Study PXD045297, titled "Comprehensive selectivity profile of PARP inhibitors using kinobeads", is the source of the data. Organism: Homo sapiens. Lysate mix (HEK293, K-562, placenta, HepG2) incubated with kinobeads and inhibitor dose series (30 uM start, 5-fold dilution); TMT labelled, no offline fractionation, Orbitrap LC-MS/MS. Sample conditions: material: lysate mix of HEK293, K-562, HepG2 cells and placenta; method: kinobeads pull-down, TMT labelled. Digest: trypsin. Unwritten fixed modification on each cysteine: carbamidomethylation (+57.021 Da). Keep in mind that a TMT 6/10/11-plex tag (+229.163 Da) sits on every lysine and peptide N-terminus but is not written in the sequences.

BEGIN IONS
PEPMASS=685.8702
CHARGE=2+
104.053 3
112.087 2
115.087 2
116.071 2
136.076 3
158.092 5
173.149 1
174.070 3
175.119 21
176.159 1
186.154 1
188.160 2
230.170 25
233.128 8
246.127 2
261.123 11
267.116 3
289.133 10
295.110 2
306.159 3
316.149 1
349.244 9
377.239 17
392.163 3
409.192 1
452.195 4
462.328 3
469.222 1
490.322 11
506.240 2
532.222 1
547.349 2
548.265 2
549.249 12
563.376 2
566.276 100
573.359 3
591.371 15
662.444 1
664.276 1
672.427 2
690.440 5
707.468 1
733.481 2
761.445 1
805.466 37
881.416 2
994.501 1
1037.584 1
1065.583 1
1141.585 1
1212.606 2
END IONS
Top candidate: FLTVDPYMR
Conf.: 0.99
PTMs: only the fixed ones; Elemental formula: C61[13C]4H100N13[15N]O16S; Theoretical neutral mass: 1369.7267 Da; From protein: Prostaglandin reductase 1 (PTGR1, Q14914); Protein positions: 43-51; Species: Homo sapiens; Peptide ends: one end was not made by the enzyme
Peak assignments:
104.053 imm(M)
112.087 imm(R-NH3)
136.076 imm(Y)
158.092 y1-NH3
175.119 y1
230.170 cleaved tag
233.128 internal-PY-CO
261.123 internal-PY
267.116 internal-YM-CO
289.133 y2-NH3
295.110 internal-YM
306.159 y2
316.149 internal-TVD
349.244 a1
377.239 b1
392.163 internal-PYM
452.195 y3-NH3
462.328 a2
469.222 y3
490.322 b2
548.265 y4-H2O
549.249 y4-NH3
563.376 a3
566.276 y4
573.359 b3-H2O
591.371 b3
662.444 a4
664.276 y5-NH3
672.427 b4-H2O
690.440 b4
805.466 b5
881.416 y7
994.501 y8
1037.584 a7
1065.583 b7